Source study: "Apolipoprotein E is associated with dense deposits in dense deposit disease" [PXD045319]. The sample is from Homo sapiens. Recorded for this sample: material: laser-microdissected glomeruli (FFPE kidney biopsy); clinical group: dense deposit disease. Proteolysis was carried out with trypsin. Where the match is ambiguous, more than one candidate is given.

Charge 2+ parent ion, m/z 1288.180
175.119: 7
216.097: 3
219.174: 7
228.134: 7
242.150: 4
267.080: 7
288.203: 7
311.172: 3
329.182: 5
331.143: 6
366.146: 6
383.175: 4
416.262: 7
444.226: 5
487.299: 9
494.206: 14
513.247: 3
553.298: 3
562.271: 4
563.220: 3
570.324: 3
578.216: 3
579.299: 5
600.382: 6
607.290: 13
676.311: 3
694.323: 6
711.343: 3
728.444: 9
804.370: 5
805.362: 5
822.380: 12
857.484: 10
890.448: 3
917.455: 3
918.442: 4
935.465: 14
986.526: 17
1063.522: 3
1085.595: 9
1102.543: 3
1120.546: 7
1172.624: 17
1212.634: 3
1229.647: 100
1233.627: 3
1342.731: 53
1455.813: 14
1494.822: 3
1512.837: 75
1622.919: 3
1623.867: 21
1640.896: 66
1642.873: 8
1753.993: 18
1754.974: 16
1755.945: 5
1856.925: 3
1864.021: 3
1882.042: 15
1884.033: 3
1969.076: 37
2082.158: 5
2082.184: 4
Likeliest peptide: YCVQLSQIQGLIGSVEEQLAQLR [confident]
PTMs: none
Chemical formula: C112H187N31O36S
Backbone bonds with an ion: 21 of 22
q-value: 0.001
Source protein: Keratin, type I cytoskeletal 17 (KRT17, Q04695)
Position in protein: 335-357
Taxon: Homo sapiens
Residues whose order the peaks leave open: Y1-C2
Fragment ions:
175.119	y1
288.203	y2
416.262	y3
487.299	y4
600.382	y5
728.444	y6
857.484	y7
986.526	y8
1085.595	y9
1172.624	y10
1229.647	y11
1342.731	y12
1455.813	y13
1512.837	y14
1640.896	y15
1753.993	y16
1882.042	y17
1969.076	y18
2082.158	y19
267.080	b2
366.146	b3
494.206	b4
607.290	b5
694.323	b6
822.380	b7
935.465	b8
1063.522	b9
1120.546	b10
1233.627	b11
1494.822	y14-H2O
1623.867	y15-NH3
1864.021	y17-H2O
676.311	b6-H2O
804.370	b7-H2O
805.362	b7-NH3
917.455	b8-H2O
918.442	b8-NH3
1102.543	b10-H2O
579.299	a5
216.097	int. SQ
228.134	int. VQ
242.150	int. QL
311.172	int. QLS-H2O
329.182	int. QLS
331.143	int. CVQ
444.226	int. CVQL